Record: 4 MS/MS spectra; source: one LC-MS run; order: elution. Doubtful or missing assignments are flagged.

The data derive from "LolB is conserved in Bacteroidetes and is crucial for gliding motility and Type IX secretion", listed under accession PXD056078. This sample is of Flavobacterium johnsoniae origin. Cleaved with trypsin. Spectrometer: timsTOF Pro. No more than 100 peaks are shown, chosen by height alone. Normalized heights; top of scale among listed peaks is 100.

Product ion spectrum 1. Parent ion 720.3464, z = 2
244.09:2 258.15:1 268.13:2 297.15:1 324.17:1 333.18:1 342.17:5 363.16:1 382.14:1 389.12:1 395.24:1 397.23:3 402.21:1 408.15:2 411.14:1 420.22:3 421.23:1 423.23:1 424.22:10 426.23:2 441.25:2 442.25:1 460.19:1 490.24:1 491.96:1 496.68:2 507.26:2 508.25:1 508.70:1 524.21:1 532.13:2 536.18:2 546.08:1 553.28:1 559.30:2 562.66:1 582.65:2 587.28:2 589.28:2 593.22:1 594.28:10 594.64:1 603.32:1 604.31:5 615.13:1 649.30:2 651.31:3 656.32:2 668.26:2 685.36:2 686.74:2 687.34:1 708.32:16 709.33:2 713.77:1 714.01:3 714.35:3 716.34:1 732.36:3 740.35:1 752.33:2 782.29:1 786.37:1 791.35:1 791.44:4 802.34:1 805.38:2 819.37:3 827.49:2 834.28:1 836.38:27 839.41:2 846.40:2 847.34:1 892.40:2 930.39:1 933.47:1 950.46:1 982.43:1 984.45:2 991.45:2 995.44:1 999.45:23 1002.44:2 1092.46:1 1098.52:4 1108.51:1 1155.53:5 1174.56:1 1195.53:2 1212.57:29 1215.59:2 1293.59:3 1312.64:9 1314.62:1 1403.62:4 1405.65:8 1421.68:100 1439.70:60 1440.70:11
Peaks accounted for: 420.22 is y4 | 507.26 is y5 | 594.28 is y6 | 708.32 is y7 | 836.38 is y8 | 999.45 is y9 | 1098.52 is y10 | 1155.53 is y11 | 1212.57 is y12 | 656.32 is y13^2 | 441.25 is b5 | 604.31 is b6 | 732.36 is b7 | 846.40 is b8 | 402.21 is y4-H2O | 819.37 is y8-NH3 | 982.43 is y9-NH3 | 1195.53 is y12-NH3 | 1293.59 is y13-H2O | 268.13 is b3-NH3 | 324.17 is b4-H2O | 423.23 is b5-H2O | 424.22 is b5-NH3 | 587.28 is b6-NH3 | 714.35 is b7-H2O | 421.23 is y4 iso1 | 709.33 is y7 iso1
Best candidate: QVGGVYQNSSSTGR
ID confidence: very strong
Backbone bonds with an ion: 10 of 13
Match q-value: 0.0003
Protein match: TonB-dependent Receptor Plug Domain (SAMN05444388_10978, A0A1M5S0F2)
Protein's organism: Flavobacterium johnsoniae
Observed mass: 1438.678 Da

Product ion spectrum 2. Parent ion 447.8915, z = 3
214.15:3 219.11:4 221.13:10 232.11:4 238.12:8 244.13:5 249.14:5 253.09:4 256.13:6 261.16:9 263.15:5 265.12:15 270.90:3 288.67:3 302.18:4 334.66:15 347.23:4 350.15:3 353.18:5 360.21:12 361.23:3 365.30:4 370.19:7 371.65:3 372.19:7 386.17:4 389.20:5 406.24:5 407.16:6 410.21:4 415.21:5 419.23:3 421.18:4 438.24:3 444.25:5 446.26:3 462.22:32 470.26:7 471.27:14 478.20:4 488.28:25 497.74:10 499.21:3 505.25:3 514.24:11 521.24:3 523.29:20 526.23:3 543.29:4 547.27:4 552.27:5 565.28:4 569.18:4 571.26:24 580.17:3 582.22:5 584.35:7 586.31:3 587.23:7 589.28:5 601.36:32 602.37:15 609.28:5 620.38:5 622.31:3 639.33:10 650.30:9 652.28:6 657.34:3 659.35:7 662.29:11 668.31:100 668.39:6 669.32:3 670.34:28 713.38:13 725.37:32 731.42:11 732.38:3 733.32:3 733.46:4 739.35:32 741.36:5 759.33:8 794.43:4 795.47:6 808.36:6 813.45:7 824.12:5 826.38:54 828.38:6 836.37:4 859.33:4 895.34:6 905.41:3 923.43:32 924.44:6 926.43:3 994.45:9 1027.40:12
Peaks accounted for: 514.24 is y4 | 571.26 is y5 | 668.31 is y6 | 334.66 is y6^2 | 739.35 is y7 | 826.38 is y8 | 923.43 is y9 | 462.22 is y9^2 | 497.74 is y10^2 | 419.23 is b4 | 650.30 is y6-H2O | 808.36 is y8-H2O | 905.41 is y9-H2O | 353.18 is PSAP internal | 924.44 is y9 iso1
Best candidate: VTFAPSAPGHDSR
ID confidence: very strong
Backbone bonds with an ion: 7 of 12
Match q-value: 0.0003
Protein match: Cell envelope biogenesis protein OmpA (BKM63_04650, A0A1J7CPQ2)
Protein's organism: Flavobacterium johnsoniae
Observed mass: 1340.653 Da

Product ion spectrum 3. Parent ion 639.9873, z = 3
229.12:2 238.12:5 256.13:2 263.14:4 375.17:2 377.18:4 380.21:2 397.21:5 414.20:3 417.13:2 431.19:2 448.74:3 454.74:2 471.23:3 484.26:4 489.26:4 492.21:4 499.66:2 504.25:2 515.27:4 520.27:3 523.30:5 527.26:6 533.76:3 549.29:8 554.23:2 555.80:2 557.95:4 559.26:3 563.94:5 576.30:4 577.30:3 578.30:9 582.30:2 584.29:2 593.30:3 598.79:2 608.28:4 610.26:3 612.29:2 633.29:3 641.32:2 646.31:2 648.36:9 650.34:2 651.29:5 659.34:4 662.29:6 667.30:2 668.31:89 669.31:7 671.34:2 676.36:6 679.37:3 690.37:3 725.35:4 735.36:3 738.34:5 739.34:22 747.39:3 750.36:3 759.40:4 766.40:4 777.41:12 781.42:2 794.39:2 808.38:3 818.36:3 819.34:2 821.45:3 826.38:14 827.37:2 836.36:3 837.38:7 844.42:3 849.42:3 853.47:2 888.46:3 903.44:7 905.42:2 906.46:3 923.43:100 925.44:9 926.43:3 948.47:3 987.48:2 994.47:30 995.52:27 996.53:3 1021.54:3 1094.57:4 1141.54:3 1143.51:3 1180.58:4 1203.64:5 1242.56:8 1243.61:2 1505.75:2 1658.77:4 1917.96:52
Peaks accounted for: 377.18 is y3 | 668.31 is y6 | 739.34 is y7 | 826.38 is y8 | 923.43 is y9 | 994.47 is y10 | 1141.54 is y11 | 1242.56 is y12 | 671.34 is y13^2 | 676.36 is b5 | 777.41 is b6 | 995.52 is b8 | 554.23 is y5-NH3 | 651.29 is y6-NH3 | 808.38 is y8-H2O | 905.42 is y9-H2O | 397.21 is b3-NH3 | 659.34 is b5-NH3 | 759.40 is b6-H2O | 380.21 is b6-H2O^2 | 906.46 is b7-H2O | 489.26 is b8-H2O^2 | 238.12 is APS-H2O internal | 256.13 is APS internal | 669.31 is y6 iso1 | 996.53 is b8 iso1
Best candidate: IDK(+57.02)YVTFAPSAPGHDSR
ID confidence: weak
Next best: (+57.02)-IDKYVTFAPSAPGHDSR (very weak)
Localization is not certain.
Observed mass: 1916.940 Da

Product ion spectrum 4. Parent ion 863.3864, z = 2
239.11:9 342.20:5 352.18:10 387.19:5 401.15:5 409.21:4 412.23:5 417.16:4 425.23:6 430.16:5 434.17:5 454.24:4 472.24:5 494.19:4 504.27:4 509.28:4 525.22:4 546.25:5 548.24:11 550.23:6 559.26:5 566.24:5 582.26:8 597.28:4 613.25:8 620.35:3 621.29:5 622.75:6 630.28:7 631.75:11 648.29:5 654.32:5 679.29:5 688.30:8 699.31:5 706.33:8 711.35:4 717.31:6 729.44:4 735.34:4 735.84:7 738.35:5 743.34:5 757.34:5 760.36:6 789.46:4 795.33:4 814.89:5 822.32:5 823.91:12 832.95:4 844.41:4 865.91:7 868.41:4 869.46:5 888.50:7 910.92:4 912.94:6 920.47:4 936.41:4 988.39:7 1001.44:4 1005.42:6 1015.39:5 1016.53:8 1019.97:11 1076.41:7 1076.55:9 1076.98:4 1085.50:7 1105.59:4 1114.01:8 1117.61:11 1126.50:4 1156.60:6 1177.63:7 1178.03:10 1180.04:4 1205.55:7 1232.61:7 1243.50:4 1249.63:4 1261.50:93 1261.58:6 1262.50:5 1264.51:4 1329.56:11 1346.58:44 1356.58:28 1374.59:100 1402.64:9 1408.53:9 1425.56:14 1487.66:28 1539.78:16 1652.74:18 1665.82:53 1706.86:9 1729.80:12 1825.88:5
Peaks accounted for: 239.11 is y2 | 352.18 is y3 | 582.26 is b5 | 988.39 is b9 | 1261.50 is b12 | 1374.59 is b13 | 1487.66 is b14 | 1126.50 is y11-H2O | 1243.50 is b12-H2O | 1356.58 is b13-H2O | 735.34 is b14-H2O^2 | 1346.58 is a13 | 387.19 is SADL internal | 1262.50 is b12 iso1
Best candidate: LDHSEGSFDSADLIYG
ID confidence: weak
Observed mass: 1724.758 Da